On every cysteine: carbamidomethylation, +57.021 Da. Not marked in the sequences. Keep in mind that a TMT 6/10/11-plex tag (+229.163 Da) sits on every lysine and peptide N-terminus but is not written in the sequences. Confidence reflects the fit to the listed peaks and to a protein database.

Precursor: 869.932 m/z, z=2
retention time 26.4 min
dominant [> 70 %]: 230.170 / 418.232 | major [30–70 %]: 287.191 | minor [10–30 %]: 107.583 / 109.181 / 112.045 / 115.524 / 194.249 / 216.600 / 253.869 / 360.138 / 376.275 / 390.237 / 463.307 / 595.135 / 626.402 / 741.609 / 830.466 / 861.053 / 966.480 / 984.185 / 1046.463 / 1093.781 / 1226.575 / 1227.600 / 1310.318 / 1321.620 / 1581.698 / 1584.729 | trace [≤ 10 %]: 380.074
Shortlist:
#1 GMPEESGETESK, 0.99
Modifications: only the fixed ones
Matched intensity: 54%
Bonds covered: 5 of 11
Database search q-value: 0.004
Peak annotations:
mz,ion
230.170,whole tag
287.191,b1+
360.138,internal-ETE
376.275,y1+
390.237,a2+
418.232,b2+
463.307,y2+
1046.463,b8+
1321.620,y10+

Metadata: Biological source: Rattus norvegicus. Proteins were digested with trypsin. The mass spectrometer used was Q Exactive, with HCD as the fragmentation method.